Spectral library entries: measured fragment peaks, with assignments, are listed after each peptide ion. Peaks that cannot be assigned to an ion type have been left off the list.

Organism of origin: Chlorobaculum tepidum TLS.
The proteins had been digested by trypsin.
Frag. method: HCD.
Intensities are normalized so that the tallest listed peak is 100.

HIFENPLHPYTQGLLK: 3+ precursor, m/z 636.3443
223.155 69 a2
251.150 54 b2
494.752 16 b8²⁺
527.262 15 b4
641.303 73 b5
659.410 17 y6
710.362 23 a6
738.360 18 b6
822.470 14 y7
828.942 28 y14²⁺
851.438 37 b7
919.524 100 y8
1056.597 20 y9
Conf.: very strong, 99%